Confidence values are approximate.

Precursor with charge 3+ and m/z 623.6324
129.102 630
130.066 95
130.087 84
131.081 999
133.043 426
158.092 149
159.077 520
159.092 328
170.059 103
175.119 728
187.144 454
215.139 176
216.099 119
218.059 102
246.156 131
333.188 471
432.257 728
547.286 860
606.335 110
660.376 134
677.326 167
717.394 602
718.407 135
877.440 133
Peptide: SAGFKDALSDC(+57.02)GLDVSAR
Est. probability: 99%
Elemental formula: C77H125N23O29S
Precursor mass error: +1.0 ppm
Intensity explained: 75%
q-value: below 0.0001
Precursor neutral mass: 1867.875 Da
Residues the ladder does not order: S1-A2, F4-A7, L8-S9, D10-C11
Annotated peaks: a2 at 131.081; immonium C(cam) at 133.043; y1-NH3 at 158.092; b2 at 159.077; y1 at 175.119; b3 at 216.099; int(C(+57.02)G) at 218.059; y2 at 246.156; y3 at 333.188; y4 at 432.257; y5 at 547.286; y6 at 660.376; b7 at 677.326; y7 at 717.394; b9 at 877.440

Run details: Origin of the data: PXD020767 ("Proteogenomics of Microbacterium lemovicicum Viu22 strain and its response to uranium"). Organism: Microbacterium sp. LEw-1055. Conditions of this sample: strain: Viu22. Digestion was done with trypsin. The instrument used was Q Exactive HF.